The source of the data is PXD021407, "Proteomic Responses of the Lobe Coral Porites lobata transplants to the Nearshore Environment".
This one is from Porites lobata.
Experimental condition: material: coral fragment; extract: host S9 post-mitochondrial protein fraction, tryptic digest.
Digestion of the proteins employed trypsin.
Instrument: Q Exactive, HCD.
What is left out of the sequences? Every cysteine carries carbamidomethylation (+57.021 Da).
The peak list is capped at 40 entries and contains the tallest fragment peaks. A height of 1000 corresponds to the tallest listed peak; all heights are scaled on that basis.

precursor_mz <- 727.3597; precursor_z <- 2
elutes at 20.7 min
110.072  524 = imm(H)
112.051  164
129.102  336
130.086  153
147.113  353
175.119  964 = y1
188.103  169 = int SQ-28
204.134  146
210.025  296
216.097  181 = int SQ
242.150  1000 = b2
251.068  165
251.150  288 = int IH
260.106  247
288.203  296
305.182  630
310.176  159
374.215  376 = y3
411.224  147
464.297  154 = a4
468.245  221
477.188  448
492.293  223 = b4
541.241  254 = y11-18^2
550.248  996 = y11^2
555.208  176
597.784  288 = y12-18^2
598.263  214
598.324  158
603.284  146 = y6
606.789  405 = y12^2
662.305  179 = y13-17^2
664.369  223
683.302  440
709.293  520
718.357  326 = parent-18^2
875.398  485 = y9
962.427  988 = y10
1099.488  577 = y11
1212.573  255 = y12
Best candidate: IQIHSGSQGGDAQR, 99%
Chemical formula: C58H96N22O22
Mass error: -1.4 ppm
Intensity explained: 62%
Cleavages seen: 7 of 13
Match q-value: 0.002
Order not fixed by the main ion series: I1-Q2, G6-Q8, G9-D11, A12-Q13